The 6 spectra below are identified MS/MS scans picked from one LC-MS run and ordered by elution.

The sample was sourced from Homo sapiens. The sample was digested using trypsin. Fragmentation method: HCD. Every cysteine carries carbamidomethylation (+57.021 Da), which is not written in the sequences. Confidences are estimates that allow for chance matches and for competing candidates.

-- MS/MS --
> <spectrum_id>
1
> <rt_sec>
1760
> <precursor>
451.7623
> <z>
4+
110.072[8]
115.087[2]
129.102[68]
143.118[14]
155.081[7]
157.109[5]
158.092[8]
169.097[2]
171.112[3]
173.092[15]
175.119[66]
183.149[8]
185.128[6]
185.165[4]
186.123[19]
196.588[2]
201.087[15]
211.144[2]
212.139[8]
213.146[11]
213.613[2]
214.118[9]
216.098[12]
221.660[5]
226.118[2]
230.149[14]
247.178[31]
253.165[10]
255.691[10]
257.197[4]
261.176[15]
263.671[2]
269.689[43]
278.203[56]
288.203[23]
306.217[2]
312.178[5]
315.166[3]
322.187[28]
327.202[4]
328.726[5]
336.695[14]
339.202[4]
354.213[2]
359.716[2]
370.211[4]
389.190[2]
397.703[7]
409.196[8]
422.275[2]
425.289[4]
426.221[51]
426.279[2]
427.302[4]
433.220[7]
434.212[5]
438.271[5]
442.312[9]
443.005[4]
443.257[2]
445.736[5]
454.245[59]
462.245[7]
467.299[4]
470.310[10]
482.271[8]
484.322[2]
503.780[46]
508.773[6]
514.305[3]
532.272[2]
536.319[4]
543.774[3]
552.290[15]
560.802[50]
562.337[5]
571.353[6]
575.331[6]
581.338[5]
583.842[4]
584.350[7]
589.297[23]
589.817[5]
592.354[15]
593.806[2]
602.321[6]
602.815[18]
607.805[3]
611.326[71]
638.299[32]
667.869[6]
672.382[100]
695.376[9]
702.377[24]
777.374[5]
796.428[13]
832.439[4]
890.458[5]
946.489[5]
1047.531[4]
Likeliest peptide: KKNVLTNVLRPDNHR (confidence 99%)
Molecular formula: C77H134N28O22
Monoisotopic mass: 1803.0227 Da
From protein: Partitioning defective 6 homolog beta (PARD6B, Q9BYG5)
Matched peaks:
  611.33 y10 2+
  129.10 b2 2+
  175.12 y1
  454.25 y7 2+
  426.22 y3
  560.80 y9 2+
  503.78 y8 2+
  638.30 y5
  186.12 b3 2+
  602.82 y10-NH3 2+
  552.29 y9-NH3 2+
  216.10 TN internal
  470.31 b4
  214.12 NV internal
  442.31 a4
  482.27 LRPD internal
  110.07 immonium H
  158.09 y1-NH3
  409.20 y3-NH3
  397.70 y6 2+
  602.32 y10-H2O 2+
  667.87 y11 2+
  777.37 y6-NH3
  890.46 y7-NH3
  312.18 y2
  157.11 y1-H2O
  445.74 y7-NH3 2+
  327.20 NVL internal
  257.20 b2
  315.17 TNV internal
  389.19 y6-NH3 2+
  354.21 b3-NH3
  213.61 y3 2+

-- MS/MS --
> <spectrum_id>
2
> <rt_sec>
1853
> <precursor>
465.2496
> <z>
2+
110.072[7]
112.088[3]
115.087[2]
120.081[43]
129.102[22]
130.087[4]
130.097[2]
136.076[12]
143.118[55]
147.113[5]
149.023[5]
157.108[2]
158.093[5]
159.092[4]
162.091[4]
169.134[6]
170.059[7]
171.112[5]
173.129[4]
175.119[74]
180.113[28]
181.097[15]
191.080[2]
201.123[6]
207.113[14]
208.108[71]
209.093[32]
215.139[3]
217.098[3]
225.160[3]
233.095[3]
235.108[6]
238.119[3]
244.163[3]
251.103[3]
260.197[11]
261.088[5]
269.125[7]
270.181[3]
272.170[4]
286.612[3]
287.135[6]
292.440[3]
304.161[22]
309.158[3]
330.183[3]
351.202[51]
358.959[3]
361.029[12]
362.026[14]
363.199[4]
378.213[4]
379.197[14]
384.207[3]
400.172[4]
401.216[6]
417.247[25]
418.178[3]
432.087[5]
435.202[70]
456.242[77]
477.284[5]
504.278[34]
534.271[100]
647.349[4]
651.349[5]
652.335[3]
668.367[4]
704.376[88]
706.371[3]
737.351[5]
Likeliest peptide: QPGLVMER (confidence 90%)
Molecular formula: C39H68N12O12S
Monoisotopic mass: 928.4800 Da
From protein: LLGL scribble cell polarity complex component 2 (LLGL2, Q6P1M3)
Matched peaks:
  534.27 y4
  704.38 y6
  456.24 precursor-H2O 2+
  175.12 y1
  208.11 b2-H2O
  435.20 y3
  143.12 GL-CO internal
  209.09 b2-NH3
  304.16 y2
  379.20 b4-NH3
  401.22 y7 2+
  287.14 y2-NH3
  158.09 y1-NH3
  477.28 b5-H2O
  171.11 GL internal
  261.09 ME internal
  647.35 y5
  378.21 b4-H2O
  270.18 GLV internal
  112.09 immonium R-NH3
  418.18 y3-NH3
  233.10 ME-CO internal
  157.11 y1-H2O

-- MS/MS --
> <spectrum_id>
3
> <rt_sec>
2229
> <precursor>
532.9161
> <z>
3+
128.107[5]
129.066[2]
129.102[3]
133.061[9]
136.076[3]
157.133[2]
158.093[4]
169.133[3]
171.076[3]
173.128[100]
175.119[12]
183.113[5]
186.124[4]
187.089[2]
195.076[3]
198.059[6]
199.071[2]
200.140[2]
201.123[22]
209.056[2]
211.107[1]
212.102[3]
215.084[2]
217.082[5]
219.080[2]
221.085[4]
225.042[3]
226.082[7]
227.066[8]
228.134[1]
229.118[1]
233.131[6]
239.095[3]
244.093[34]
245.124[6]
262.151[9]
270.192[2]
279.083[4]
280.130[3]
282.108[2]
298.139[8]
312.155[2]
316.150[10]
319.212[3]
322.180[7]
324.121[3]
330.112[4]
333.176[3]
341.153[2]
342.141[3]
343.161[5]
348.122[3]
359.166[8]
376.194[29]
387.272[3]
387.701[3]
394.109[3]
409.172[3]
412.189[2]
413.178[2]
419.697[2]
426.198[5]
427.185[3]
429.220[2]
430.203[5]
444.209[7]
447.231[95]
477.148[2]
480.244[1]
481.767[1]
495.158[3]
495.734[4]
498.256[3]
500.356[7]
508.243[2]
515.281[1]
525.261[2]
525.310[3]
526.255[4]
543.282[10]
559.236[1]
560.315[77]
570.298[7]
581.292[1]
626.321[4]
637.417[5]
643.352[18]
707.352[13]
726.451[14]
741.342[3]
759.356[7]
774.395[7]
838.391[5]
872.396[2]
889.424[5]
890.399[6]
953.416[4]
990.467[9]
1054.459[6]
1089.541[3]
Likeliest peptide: SLDQVTDMM(ox)IANSR (confidence 99%)
Molecular formula: C63H109N19O25S2
Monoisotopic mass: 1595.7283 Da
From protein: Partitioning defective 6 homolog beta (PARD6B, Q9BYG5)
Matched peaks:
  173.13 a2
  447.23 y4
  560.32 y5
  244.09 DQ internal
  376.19 y3
  201.12 b2
  643.35 y6-CH4SO
  707.35 y6
  175.12 y1
  543.28 b5
  316.15 b3
  990.47 y9-CH4SO
  262.15 y2
  298.14 b3-H2O
  359.17 y3-NH3
  774.40 y7-CH4SO
  444.21 b4
  759.36 b7
  245.12 y2-NH3
  890.40 b8
  1054.46 y9
  217.08 TD internal
  183.11 b2-H2O
  430.20 y4-NH3
  426.20 b4-H2O
  343.16 DQV internal
  889.42 y8-CH4SO
  838.39 y7
  158.09 y1-NH3
  330.11 TDM-H2O internal
  279.08 MM(ox) internal
  526.26 b5-NH3
  953.42 y8
  626.32 b6-H2O
  427.19 b4-NH3
  495.16 TDMM(ox) internal
  741.34 b7-H2O
  394.11 DMM(ox) internal
  1089.54 y10-CH4SO
  387.70 y7-CH4SO 2+
  348.12 TDM internal
  200.14 QV-CO internal
  419.70 y7 2+
  199.07 TD-H2O internal
  429.22 y4-H2O
  525.26 b5-H2O
  228.13 QV internal
  229.12 LD internal
  515.28 a5

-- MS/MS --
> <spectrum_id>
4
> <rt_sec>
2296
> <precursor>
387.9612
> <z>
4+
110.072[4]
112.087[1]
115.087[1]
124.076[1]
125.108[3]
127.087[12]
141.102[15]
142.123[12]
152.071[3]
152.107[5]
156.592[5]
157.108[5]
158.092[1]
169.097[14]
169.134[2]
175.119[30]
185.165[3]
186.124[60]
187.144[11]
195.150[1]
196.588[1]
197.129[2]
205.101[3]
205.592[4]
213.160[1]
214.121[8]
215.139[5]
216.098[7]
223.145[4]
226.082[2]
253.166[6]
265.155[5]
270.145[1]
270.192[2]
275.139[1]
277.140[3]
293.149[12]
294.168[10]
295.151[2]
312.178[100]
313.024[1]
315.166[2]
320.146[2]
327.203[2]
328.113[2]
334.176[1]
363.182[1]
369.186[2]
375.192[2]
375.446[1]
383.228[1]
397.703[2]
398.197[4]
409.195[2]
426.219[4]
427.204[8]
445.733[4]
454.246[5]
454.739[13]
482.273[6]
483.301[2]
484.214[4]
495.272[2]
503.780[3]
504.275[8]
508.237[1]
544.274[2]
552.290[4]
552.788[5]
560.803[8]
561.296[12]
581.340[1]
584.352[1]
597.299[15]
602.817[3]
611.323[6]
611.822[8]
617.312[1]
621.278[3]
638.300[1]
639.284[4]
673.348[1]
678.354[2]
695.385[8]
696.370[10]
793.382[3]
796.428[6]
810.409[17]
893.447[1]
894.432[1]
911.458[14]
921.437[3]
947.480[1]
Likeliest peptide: NVLTNVLRPDN(deam)HR (confidence 99%)
Molecular formula: C65H109N23O21
Monoisotopic mass: 1547.8168 Da
From protein: Partitioning defective 6 homolog beta (PARD6B, Q9BYG5)
Matched peaks:
  312.18 y2
  186.12 a2
  175.12 y1
  454.74 y7 2+
  561.30 y9 2+
  187.14 LT-CO internal
  294.17 y2-H2O
  611.82 y10 2+
  427.20 y3
  214.12 b2
  504.28 y8 2+
  216.10 TN internal
  482.27 LRPD internal
  552.79 y9-H2O 2+ iso1
  215.14 LT internal
  157.11 y1-H2O
  156.59 y2 2+
  552.29 y9-H2O 2+
  484.21 RPDN(deam) internal
  110.07 immonium H
  639.28 y5
  445.73 y7-H2O 2+
  205.59 y3-NH3 2+
  398.20 y6 2+
  185.17 VL-CO internal
  602.82 y10-H2O 2+
  621.28 y5-H2O
  369.19 RPD internal
  327.20 b3
  270.19 LR internal
  295.15 y2-NH3
  483.30 NVLR internal
  320.15 y5 2+
  197.13 LT-H2O internal
  315.17 TNV internal
  328.11 PDN(deam) internal
  495.27 y8-H2O 2+
  409.20 y3-H2O
  158.09 y1-NH3
  213.16 VL internal
  112.09 immonium R-NH3

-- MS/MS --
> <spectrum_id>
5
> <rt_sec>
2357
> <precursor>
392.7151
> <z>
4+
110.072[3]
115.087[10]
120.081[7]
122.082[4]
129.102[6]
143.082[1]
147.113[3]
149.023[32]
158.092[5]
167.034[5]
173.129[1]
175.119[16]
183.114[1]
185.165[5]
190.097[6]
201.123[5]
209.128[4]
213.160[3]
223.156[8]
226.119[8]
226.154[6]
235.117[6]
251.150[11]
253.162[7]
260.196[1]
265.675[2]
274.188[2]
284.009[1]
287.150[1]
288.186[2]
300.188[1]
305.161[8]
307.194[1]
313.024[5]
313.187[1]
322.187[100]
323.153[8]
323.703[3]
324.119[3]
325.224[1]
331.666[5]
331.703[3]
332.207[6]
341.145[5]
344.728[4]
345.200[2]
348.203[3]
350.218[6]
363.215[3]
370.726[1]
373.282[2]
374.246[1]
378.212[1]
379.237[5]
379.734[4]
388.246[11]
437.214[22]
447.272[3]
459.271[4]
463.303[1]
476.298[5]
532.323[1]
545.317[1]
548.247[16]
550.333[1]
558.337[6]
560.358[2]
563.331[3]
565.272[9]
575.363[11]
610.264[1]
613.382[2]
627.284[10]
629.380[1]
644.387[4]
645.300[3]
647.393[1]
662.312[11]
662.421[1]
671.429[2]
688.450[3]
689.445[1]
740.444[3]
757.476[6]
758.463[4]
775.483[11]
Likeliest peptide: KPHIVISMPQDFR (confidence 99%)
Molecular formula: C71H114N20O18S
Monoisotopic mass: 1566.8341 Da
From protein: Partitioning defective 6 homolog beta (PARD6B, Q9BYG5)
Matched peaks:
  322.19 y2
  437.21 y3
  175.12 y1
  548.25 y4-NH3
  775.48 b7
  388.25 b7 2+
  251.15 HI internal
  575.36 b5
  565.27 y4
  305.16 y2-NH3
  323.15 y5-NH3 2+
  223.16 HI-CO internal
  226.12 PQ internal
  120.08 immonium F
  226.15 b2
  558.34 b5-NH3
  235.12 PH internal
  757.48 b7-H2O
  350.22 HIV internal
  331.67 y5 2+
  476.30 b4
  158.09 y1-NH3
  201.12 IS internal
  379.24 b7-H2O 2+
  185.17 IV-CO internal
  341.15 PQD internal
  459.27 b4-NH3
  379.73 b7-NH3 2+
  209.13 b2-NH3
  344.73 b6 2+
  758.46 b7-NH3
  110.07 immonium H
  688.45 b6
  348.20 PHI internal
  213.16 IV internal
  447.27 PHIV internal
  645.30 y5-NH3
  363.22 b3
  288.19 b5 2+
  671.43 b6-NH3
  345.20 b3-H2O
  560.36 PHIVI internal
  463.30 HIVI internal
  173.13 IS-CO internal
  183.11 IS-H2O internal

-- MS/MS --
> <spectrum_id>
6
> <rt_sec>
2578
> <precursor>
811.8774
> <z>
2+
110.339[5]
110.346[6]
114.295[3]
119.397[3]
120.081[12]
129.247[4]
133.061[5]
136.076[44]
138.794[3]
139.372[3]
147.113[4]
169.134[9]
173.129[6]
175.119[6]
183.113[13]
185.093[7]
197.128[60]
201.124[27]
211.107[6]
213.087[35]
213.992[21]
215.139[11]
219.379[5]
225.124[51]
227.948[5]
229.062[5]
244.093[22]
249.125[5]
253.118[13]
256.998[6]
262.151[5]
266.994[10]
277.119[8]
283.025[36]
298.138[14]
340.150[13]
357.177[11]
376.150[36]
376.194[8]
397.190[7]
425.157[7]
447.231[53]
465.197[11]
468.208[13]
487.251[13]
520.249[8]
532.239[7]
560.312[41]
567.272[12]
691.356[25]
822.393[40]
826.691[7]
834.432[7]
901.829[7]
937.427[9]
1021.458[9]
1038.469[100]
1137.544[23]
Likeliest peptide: (ac)-SLDQVTDMMIANSR (confidence 99%)
Molecular formula: C65H111N19O25S2
Monoisotopic mass: 1621.7440 Da
From protein: Partitioning defective 6 homolog beta (PARD6B, Q9BYG5)
Matched peaks:
  1038.47 y9
  447.23 y4
  225.12 b2-H2O
  560.31 y5
  822.39 y7
  201.12 VT internal
  691.36 y6
  1137.54 y10
  244.09 DQ internal
  183.11 VT-H2O internal
  468.21 b4-H2O
  340.15 b3-H2O
  567.27 b5-H2O
  215.14 a2
  357.18 LDQ internal
  937.43 y8
  376.19 y3
  173.13 VT-CO internal
  175.12 y1
  262.15 y2